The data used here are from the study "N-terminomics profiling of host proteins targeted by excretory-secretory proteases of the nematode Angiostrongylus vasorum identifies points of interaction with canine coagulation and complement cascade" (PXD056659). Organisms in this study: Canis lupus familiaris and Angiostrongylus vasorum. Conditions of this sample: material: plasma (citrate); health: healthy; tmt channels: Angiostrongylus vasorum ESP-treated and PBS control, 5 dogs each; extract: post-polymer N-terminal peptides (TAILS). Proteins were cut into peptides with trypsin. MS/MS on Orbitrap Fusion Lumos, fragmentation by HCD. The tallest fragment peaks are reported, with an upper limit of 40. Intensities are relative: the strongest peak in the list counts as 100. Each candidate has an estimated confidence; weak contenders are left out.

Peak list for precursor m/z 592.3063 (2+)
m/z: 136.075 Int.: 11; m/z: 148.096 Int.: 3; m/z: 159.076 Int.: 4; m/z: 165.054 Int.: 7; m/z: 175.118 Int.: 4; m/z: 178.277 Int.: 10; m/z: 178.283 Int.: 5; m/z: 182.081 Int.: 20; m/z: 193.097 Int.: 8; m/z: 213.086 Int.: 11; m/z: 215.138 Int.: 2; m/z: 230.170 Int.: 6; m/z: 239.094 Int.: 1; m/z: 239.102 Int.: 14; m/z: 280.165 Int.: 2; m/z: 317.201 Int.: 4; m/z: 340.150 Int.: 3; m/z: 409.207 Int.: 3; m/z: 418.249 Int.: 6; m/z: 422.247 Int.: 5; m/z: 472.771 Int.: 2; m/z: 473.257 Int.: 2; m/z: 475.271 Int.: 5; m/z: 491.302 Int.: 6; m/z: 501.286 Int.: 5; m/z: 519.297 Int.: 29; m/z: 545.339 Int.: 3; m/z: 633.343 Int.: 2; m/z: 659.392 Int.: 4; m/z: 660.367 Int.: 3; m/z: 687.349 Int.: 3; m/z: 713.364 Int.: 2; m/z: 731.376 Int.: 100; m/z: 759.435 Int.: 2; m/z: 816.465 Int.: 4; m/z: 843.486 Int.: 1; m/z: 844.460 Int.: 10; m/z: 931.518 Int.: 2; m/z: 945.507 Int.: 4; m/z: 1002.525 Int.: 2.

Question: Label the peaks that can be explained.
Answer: Y immonium 136.075 | internal TG 159.076 | y(1) 182.081 | internal PD 213.086 | internal IT 215.138 | whole tag 230.170 | y(2) 239.102 | b(1) 317.201 | y(3) 340.150 | b(2) 418.249 | a(3) 491.302 | b(3)-H2O 501.286 | b(3) 519.297 | b(5)-H2O 713.364 | b(5) 731.376 | a(6) 816.465 | b(6) 844.460 | b(7) 945.507 | b(8) 1002.525

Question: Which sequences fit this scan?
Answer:
1. (tmt)-STTPDITGY	99%

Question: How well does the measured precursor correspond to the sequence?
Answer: theoretical_mz=592.3058; error=+0.8 ppm.